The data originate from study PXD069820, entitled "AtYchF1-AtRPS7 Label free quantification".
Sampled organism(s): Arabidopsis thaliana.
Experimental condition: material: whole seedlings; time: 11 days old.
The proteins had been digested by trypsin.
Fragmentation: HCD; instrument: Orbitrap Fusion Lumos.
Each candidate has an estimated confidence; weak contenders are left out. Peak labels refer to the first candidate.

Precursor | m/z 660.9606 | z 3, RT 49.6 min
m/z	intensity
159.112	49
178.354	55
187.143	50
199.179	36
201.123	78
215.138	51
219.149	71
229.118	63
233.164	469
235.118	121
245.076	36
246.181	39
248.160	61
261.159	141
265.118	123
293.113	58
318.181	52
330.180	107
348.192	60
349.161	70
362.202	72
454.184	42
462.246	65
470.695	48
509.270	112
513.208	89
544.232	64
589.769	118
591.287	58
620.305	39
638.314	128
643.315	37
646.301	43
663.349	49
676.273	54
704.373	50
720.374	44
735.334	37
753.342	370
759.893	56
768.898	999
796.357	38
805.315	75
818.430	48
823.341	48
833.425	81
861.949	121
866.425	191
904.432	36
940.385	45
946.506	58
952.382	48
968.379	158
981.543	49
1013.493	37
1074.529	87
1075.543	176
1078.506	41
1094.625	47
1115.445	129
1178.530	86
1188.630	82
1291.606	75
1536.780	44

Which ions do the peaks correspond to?
248.16	y2
362.20	y3
509.27	y4
638.31	y5
753.34	y6
866.43	y7
1013.49	y8
646.30	y10²⁺
796.36	y12²⁺
293.11	b2
805.32	b6
968.38	b7
1115.45	b8
620.31	y5-H2O
735.33	y6-H2O
265.12	a2
940.39	a7
513.21	internal-PHYD
676.27	internal-PHYDY
823.34	internal-PHYDYF

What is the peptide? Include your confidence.
1. YEPHYDYFLDEFNTK (confidence 0.99)

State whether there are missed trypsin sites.
Zero.

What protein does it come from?
Prolyl 4-hydroxylase 5 (P4H5, Q24JN5), residues 178 to 192.

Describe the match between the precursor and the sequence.
Computed m/z 660.9599, giving +1.1 ppm error.